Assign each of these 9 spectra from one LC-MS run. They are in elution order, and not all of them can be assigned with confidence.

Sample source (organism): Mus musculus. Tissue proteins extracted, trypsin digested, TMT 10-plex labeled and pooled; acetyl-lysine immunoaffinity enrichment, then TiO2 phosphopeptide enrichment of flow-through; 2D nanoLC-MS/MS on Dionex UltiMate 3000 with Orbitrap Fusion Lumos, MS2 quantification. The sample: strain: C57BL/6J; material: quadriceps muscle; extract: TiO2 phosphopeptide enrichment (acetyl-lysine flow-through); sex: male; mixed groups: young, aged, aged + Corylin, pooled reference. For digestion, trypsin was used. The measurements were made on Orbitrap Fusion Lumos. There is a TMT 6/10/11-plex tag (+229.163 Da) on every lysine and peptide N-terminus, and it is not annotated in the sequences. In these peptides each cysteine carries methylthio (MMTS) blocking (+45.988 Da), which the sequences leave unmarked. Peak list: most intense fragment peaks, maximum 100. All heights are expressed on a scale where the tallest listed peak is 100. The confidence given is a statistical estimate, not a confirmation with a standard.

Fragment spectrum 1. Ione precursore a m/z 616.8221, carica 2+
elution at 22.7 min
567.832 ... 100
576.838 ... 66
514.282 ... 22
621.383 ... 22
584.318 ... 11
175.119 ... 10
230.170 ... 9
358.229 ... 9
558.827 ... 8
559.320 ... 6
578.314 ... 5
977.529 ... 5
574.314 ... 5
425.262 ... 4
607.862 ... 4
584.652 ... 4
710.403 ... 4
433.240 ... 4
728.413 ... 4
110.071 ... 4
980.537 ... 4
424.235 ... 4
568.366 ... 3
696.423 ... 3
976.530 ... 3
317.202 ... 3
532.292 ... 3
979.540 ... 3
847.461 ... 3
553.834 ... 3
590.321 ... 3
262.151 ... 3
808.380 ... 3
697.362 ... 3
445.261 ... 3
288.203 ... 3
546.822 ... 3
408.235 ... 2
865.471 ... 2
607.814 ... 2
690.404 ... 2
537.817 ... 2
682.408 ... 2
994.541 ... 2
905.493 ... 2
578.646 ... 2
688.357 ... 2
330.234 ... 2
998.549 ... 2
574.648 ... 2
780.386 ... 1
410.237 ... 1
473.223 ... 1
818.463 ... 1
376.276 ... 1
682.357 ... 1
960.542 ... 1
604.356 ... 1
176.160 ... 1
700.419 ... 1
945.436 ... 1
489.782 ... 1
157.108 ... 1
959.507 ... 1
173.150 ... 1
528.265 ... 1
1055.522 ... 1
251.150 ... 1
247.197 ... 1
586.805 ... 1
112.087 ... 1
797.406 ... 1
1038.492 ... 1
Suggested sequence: SQS[+79.9663]PVHLR - good, 95%
Explained intensity: 52%
Bond coverage: 6 of 7
Taxon: Mus musculus
Annotated peaks:
175.119 → y1
288.203 → y2
425.262 → y3
621.383 → y5
317.202 → b1
445.261 → b2
808.380 → b5
945.436 → b6
473.223 → b6(2+)
157.108 → y1-18
408.235 → y3-17
604.356 → y5-17
690.404 → y6-98
818.463 → y7-98
514.282 → b3-98
710.403 → b5-98
847.461 → b6-98
424.235 → b6-98(2+)
960.542 → b7-98
780.386 → a5
567.832 → parent-98(2+)
607.814 → parent-18(2+)
251.150 → internal HL
110.071 → immonium H
112.087 → immonium R-17
230.170 → cleaved tag

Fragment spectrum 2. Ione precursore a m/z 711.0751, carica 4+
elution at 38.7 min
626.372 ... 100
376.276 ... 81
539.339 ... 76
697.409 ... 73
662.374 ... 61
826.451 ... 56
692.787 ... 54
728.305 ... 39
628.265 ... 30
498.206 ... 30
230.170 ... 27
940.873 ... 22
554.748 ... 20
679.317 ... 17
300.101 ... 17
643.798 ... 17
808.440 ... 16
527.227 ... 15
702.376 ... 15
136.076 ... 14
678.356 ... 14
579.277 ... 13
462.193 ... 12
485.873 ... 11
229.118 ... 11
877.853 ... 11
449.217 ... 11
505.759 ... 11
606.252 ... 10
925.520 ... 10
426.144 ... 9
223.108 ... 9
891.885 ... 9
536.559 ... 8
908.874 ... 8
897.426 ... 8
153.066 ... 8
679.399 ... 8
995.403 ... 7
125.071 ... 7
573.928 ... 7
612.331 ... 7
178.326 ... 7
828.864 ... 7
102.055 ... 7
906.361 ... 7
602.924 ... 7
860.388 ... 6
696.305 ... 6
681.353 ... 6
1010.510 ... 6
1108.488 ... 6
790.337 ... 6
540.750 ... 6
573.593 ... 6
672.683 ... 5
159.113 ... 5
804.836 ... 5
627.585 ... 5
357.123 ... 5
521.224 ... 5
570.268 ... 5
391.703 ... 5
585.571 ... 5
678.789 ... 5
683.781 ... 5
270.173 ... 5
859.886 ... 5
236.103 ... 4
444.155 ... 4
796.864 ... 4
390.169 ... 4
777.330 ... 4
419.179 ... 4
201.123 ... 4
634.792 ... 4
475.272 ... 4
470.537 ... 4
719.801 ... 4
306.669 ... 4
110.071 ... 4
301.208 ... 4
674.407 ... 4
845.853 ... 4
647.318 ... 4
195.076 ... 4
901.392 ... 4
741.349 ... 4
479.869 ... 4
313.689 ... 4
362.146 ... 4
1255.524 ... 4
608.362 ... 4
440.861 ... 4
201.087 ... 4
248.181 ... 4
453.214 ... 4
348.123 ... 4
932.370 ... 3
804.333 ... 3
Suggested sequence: ASSHS[+79.9663]TDLMEAMAMGSVEASYK - good, 85%
Explained intensity: 50%
Bond coverage: 12 of 21
Taxon: Mus musculus
Annotated peaks:
376.276 → y1
539.339 → y2
270.173 → y2(2+)
626.372 → y3
313.689 → y3(2+)
697.409 → y4
826.451 → y5
925.520 → y6
301.208 → b1
475.272 → b3
612.331 → b4
306.669 → b4(2+)
390.169 → b5(2+)
995.403 → b7
498.206 → b7(2+)
1108.488 → b8
554.748 → b8(2+)
608.362 → y3-18
679.399 → y4-18
808.440 → y5-18
681.353 → b5-98
391.703 → b6-98(2+)
897.426 → b7-98
449.217 → b7-98(2+)
1010.510 → b8-98
505.759 → b8-98(2+)
201.087 → internal EA
201.123 → internal DL-28
229.118 → internal DL
102.055 → immonium E
110.071 → immonium H
136.076 → immonium Y
230.170 → cleaved tag

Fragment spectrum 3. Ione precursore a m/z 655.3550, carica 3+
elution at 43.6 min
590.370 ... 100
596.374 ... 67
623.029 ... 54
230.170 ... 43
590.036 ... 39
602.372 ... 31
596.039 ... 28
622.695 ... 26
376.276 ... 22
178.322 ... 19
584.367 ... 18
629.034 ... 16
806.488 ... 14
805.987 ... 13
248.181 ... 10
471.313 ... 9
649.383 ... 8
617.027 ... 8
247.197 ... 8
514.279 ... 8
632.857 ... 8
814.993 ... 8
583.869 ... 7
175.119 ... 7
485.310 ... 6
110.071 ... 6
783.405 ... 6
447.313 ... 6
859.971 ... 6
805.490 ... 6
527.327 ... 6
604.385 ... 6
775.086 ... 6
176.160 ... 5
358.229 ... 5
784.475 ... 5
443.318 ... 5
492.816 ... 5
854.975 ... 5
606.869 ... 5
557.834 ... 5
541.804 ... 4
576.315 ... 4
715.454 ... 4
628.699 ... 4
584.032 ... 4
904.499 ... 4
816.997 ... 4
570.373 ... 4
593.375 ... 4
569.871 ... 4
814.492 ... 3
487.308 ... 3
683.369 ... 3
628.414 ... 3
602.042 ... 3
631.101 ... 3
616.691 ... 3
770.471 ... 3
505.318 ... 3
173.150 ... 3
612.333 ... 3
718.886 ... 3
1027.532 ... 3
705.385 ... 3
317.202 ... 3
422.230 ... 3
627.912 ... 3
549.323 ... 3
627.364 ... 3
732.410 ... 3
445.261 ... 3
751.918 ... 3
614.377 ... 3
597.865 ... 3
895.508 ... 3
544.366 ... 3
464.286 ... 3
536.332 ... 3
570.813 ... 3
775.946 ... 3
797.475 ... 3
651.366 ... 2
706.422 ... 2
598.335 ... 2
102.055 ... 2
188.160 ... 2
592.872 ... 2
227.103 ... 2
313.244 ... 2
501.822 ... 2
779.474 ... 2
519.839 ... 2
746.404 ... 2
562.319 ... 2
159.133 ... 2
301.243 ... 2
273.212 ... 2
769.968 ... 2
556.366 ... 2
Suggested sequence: SQS[+79.9663]LKS[+79.9663]IPEK - firm, 99%
Explained intensity: 29%
Bond coverage: 7 of 9
Taxon: Mus musculus
Annotated peaks:
376.276 → y1
505.318 → y2
602.372 → y3
715.454 → y4
358.229 → y4(2+)
317.202 → b1
445.261 → b2
541.804 → b5(2+)
487.308 → y2-18
784.475 → y5-98
627.912 → y7-98(2+)
514.279 → b3-98
627.364 → b4-98
492.816 → b5-98(2+)
576.315 → b6-98(2+)
632.857 → b7-98(2+)
622.695 → parent-98(3+)
102.055 → immonium E
230.170 → cleaved tag
623.029 → parent-98(3+) M+1
628.414 → y7-98(2+) M+1

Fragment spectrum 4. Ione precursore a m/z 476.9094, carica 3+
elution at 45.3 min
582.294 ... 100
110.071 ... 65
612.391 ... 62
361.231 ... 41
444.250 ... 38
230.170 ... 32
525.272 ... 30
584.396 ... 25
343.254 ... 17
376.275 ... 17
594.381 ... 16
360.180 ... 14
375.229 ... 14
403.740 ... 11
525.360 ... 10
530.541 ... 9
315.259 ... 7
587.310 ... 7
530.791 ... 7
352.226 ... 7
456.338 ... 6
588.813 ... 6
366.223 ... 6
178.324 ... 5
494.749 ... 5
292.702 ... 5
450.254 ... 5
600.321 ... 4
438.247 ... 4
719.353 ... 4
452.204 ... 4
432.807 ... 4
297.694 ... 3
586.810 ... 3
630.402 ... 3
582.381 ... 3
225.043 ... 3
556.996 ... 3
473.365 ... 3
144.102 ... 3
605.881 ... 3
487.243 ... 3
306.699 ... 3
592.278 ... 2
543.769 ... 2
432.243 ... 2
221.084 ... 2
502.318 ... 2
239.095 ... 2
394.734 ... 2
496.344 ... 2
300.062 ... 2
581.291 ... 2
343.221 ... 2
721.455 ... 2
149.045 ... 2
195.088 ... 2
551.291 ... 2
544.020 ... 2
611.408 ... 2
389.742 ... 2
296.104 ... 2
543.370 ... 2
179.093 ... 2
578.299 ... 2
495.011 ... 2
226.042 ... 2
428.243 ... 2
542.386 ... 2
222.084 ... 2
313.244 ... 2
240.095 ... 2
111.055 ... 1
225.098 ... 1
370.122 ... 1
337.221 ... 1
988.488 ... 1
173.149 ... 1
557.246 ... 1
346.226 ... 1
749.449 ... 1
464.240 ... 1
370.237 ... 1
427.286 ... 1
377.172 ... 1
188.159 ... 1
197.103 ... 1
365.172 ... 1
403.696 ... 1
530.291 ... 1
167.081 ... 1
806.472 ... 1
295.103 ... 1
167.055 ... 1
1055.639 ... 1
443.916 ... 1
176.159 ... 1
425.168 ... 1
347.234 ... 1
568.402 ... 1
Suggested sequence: IIS[+79.9663]SHGCK - fair, 75% / IISS[+79.9663]HGCK - speculative, 20%
Taxon: Mus musculus
Annotated peaks (best match):
376.275 → y1
525.272 → y2
582.294 → y3
719.353 → y4
360.180 → y4(2+)
403.696 → y5(2+)
343.254 → b1
456.338 → b2
988.488 → y7-98
494.749 → y7-98(2+)
525.360 → b3-98
612.391 → b4-98
749.449 → b5-98
375.229 → b5-98(2+)
806.472 → b6-98
403.740 → b6-98(2+)
315.259 → a1
444.250 → parent-98(3+)
195.088 → internal HG
197.103 → internal SH-28
225.098 → internal SH
110.071 → immonium H
230.170 → cleaved tag

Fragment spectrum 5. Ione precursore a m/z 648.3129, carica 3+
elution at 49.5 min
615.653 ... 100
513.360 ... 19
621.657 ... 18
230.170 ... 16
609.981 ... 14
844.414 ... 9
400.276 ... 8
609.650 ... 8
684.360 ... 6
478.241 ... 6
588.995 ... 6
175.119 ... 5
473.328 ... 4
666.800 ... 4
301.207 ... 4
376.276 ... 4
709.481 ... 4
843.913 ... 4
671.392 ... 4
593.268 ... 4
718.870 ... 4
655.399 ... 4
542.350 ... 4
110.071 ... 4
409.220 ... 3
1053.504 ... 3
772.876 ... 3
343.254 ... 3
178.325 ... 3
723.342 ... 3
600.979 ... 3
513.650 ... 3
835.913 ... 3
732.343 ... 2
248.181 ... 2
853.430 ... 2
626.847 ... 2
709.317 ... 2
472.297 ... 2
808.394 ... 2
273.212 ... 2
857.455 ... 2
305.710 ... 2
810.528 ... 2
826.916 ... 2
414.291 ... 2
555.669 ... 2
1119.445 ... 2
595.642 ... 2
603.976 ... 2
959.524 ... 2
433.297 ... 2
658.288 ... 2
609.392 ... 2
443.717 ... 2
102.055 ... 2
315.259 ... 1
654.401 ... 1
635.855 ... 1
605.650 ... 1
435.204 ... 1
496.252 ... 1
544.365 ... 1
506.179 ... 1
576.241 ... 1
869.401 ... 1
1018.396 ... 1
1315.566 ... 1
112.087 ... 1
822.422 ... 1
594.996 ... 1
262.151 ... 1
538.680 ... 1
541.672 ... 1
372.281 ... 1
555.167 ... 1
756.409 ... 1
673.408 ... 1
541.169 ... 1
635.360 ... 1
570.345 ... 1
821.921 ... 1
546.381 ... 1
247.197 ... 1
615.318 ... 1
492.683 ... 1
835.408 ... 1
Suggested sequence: AVLPVTCHRDS[+79.9663]FSR - firm, 99%
Explained intensity: 56%
Bond coverage: 11 of 13
Taxon: Mus musculus
Annotated peaks:
175.119 → y1
262.151 → y2
409.220 → y3
301.207 → b1
400.276 → b2
513.360 → b3
709.481 → b5
810.528 → b6
959.524 → b7
626.847 → b9(2+)
684.360 → b10(2+)
478.241 → y4-98
593.268 → y5-98
443.717 → y7-98(2+)
666.800 → y11-98(2+)
723.342 → y12-98(2+)
772.876 → y13-98(2+)
718.870 → b11-98(2+)
835.913 → b13-98(2+)
273.212 → a1
372.281 → a2
615.653 → parent-98(3+)
110.071 → immonium H
112.087 → immonium R-17
230.170 → cleaved tag

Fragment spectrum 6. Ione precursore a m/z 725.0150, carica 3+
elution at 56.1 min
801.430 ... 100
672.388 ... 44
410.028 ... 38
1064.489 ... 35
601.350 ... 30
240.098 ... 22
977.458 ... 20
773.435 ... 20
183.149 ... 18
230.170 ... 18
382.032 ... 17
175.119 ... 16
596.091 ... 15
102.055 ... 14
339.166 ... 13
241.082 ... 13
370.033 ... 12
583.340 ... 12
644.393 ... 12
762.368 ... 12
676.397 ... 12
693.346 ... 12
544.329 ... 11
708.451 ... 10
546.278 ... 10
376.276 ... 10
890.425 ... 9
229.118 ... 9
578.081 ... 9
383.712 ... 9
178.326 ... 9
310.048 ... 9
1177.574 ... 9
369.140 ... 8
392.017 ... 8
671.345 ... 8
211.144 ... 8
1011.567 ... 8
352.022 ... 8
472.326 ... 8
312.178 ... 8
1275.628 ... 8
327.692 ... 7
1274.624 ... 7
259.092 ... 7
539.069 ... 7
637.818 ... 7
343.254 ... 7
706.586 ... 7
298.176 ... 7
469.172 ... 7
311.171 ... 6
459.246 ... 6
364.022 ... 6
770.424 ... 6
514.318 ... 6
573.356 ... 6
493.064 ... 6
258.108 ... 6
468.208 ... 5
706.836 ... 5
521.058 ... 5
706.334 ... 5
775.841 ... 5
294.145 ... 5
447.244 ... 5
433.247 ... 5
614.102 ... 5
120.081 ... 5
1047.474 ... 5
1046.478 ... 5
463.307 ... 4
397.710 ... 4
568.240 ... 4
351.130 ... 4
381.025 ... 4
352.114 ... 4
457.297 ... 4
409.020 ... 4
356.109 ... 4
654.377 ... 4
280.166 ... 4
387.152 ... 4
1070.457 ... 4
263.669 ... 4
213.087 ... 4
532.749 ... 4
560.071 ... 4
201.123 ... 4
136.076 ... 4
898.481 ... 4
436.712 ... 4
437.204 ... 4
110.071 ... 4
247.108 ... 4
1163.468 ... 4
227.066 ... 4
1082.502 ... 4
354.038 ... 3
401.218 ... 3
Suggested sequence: LGGGSAEPLSSQS[+79.9663]FSFHR - good, 95%
Explained intensity: 49%
Bond coverage: 13 of 17
Taxon: Mus musculus
Annotated peaks:
175.119 → y1
312.178 → y2
459.246 → y3
546.278 → y4
693.346 → y5
343.254 → b1
457.297 → b3
514.318 → b4
601.350 → b5
672.388 → b6
801.430 → b7
898.481 → b8
1011.567 → b9
762.368 → y6-98
890.425 → y7-98
977.458 → y8-98
1064.489 → y9-98
532.749 → y9-98(2+)
1177.574 → y10-98
1274.624 → y11-98
637.818 → y11-98(2+)
583.340 → b5-18
654.377 → b6-18
573.356 → a5
644.393 → a6
773.435 → a7
280.166 → internal PLS-18
298.176 → internal PLS
102.055 → immonium E
110.071 → immonium H
120.081 → immonium F
230.170 → cleaved tag
1275.628 → y11-98 M+1

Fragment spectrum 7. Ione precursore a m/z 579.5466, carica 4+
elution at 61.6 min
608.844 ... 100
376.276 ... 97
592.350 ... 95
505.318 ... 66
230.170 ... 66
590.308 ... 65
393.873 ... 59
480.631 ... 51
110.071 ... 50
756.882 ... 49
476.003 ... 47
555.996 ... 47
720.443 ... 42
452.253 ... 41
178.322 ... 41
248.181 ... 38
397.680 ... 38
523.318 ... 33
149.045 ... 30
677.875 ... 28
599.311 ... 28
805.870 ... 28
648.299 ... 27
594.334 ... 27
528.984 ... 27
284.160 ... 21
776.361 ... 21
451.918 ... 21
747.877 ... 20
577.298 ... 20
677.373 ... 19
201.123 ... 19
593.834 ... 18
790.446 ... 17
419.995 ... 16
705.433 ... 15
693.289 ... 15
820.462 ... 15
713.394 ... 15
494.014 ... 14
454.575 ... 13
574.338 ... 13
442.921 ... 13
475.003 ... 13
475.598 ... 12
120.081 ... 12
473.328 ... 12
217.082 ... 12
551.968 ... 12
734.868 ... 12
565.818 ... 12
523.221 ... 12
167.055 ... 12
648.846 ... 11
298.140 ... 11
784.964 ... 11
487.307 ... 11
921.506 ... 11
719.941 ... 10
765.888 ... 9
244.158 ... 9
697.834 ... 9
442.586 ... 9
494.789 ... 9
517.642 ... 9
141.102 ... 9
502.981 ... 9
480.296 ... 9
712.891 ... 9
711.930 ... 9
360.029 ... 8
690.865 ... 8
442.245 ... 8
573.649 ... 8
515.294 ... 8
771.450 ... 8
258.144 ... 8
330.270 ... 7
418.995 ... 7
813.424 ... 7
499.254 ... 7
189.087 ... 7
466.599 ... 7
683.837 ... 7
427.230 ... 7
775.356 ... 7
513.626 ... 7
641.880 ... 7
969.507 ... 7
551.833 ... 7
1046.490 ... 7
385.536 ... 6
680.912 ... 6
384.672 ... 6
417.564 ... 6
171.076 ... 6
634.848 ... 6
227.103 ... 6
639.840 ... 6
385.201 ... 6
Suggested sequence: CSGT[+79.9663]SFKVTDLSEK - tentative, 45% / CSGTS[+79.9663]FKVTDLSEK - tentative, 40% / CS[+79.9663]GTSFKVTDLSEK - speculative, 15%
Taxon: Mus musculus
Annotated peaks (best match):
376.276 → y1
505.318 → y2
592.350 → y3
705.433 → y4
820.462 → y5
921.506 → y6
523.221 → b3
648.299 → b7(2+)
697.834 → b8(2+)
805.870 → b10(2+)
487.307 → y2-18
244.158 → y2-18(2+)
574.338 → y3-18
452.253 → y6-18(2+)
680.912 → y8-17(2+)
693.289 → b5-98
599.311 → b7-98(2+)
648.846 → b8-98(2+)
756.882 → b10-98(2+)
813.424 → b11-98(2+)
120.081 → immonium F
230.170 → cleaved tag

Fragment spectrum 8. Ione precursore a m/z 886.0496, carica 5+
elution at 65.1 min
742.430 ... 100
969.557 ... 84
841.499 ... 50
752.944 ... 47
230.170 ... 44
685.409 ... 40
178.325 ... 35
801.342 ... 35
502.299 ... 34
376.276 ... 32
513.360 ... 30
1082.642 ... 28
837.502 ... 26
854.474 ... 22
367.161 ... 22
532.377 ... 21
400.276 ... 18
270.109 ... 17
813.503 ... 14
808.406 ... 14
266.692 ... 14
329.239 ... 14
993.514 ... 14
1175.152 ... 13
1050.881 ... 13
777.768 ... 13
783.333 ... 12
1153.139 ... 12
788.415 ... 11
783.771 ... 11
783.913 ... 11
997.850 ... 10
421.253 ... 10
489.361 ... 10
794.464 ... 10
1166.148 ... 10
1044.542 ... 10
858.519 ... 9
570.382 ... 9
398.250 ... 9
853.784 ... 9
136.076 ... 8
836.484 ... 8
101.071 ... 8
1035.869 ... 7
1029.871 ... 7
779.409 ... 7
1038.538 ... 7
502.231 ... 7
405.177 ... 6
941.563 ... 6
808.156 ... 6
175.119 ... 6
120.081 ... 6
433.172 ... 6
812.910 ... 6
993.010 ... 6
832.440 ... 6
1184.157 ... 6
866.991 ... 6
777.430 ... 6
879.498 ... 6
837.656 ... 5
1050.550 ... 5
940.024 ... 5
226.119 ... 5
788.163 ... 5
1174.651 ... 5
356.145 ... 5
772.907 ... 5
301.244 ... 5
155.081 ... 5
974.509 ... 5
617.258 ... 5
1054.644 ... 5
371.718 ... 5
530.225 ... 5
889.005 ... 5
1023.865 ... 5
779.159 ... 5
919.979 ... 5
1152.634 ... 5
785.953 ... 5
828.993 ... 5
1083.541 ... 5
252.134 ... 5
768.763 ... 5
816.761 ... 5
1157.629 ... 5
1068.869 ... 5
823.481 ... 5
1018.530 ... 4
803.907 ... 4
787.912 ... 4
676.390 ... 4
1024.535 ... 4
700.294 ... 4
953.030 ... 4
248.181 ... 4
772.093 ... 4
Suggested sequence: VALGDGVQLPPGDYSTT[+79.9663]PGGTLFSTT[+79.9663]PGGTRIIYDRK - speculative, 35% / VALGDGVQLPPGDY[+79.9663]STTPGGTLFSTT[+79.9663]PGGTRIIYDRK - speculative, 15% / VALGDGVQLPPGDYS[+79.9663]TTPGGTLFSTT[+79.9663]PGGTRIIYDRK - speculative, 15% / VALGDGVQLPPGDYST[+79.9663]TPGGTLFSTT[+79.9663]PGGTRIIYDRK - speculative, 5%
Annotated peaks (best match):
376.276 → y1
532.377 → y2
266.692 → y2(2+)
398.250 → y7(3+)
752.944 → y11(2+)
502.299 → y11(3+)
329.239 → b1
400.276 → b2
513.360 → b3
570.382 → b4
685.409 → b5
742.430 → b6
841.499 → b7
969.557 → b8
1082.642 → b9
794.464 → y12-98(2+)
1174.651 → y20-98(2+)
823.481 → b7-18
301.244 → a1
813.503 → a7
941.563 → a8
1054.644 → a9
155.081 → internal PG
252.134 → internal PPG
270.109 → internal PGD
367.161 → internal PPGD
433.172 → internal PGDY
530.225 → internal PPGDY
617.258 → internal PPGDYS
101.071 → immonium Q
120.081 → immonium F
136.076 → immonium Y
230.170 → cleaved tag
1175.152 → y20-98(2+) M+1

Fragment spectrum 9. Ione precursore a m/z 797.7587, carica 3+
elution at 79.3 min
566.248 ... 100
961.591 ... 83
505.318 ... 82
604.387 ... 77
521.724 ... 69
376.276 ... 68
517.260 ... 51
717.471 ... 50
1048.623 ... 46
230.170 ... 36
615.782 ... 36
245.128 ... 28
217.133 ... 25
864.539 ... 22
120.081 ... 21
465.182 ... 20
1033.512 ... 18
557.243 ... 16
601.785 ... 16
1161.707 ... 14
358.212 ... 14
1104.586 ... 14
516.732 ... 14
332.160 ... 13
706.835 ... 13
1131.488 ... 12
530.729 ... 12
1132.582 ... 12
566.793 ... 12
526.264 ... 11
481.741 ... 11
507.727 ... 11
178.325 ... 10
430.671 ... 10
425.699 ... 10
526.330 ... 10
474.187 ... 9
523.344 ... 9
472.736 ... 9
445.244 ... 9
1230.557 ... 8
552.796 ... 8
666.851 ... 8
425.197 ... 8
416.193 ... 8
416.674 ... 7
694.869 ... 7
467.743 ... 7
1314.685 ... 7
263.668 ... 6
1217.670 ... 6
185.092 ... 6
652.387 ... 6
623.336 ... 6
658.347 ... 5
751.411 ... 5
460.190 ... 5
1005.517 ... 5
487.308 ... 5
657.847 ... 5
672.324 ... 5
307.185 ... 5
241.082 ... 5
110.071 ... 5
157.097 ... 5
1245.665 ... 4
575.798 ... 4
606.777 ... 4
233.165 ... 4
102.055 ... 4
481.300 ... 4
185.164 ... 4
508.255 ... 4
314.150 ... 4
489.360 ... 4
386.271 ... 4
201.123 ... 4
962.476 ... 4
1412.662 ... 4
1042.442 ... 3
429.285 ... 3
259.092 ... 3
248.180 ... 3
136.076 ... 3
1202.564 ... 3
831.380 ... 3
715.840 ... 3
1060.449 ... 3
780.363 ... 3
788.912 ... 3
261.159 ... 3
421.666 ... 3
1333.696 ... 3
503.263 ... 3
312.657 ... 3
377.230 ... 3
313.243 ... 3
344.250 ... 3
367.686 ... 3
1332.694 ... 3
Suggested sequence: RAS[+79.9663]SCSLAVISPFLVEK - good, 95%
Explained intensity: 82%
Bond coverage: 14 of 16
Taxon: Mus musculus
Annotated peaks:
376.276 → y1
505.318 → y2
604.387 → y3
717.471 → y4
864.539 → y5
961.591 → y6
481.300 → y6(2+)
1048.623 → y7
1161.707 → y8
386.271 → b1
312.657 → b3(2+)
430.671 → b5(2+)
474.187 → b6(2+)
1060.449 → b7
530.729 → b7(2+)
1131.488 → b8
566.248 → b8(2+)
1230.557 → b9
615.782 → b9(2+)
672.324 → b10(2+)
715.840 → b11(2+)
487.308 → y2-18
526.330 → b3-98
263.668 → b3-98(2+)
307.185 → b4-98(2+)
421.666 → b5-18(2+)
425.197 → b6-98(2+)
465.182 → b6-18(2+)
962.476 → b7-98
1042.442 → b7-18
481.741 → b7-98(2+)
521.724 → b7-18(2+)
1033.512 → b8-98
517.260 → b8-98(2+)
557.243 → b8-18(2+)
1132.582 → b9-98
566.793 → b9-98(2+)
606.777 → b9-18(2+)
1245.665 → b10-98
623.336 → b10-98(2+)
1332.694 → b11-98
1412.662 → b11-18
666.851 → b11-98(2+)
706.835 → b11-18(2+)
788.912 → b13-98(2+)
1202.564 → a9
157.097 → internal SP-28
185.092 → internal SP
201.123 → internal SL
217.133 → internal PF-28
233.165 → internal FL-28
245.128 → internal PF
261.159 → internal FL
314.150 → internal SPF-18
332.160 → internal SPF
358.212 → internal PFL
445.244 → internal ISPF
102.055 → immonium E
120.081 → immonium F
230.170 → cleaved tag
1333.696 → b11-98 M+1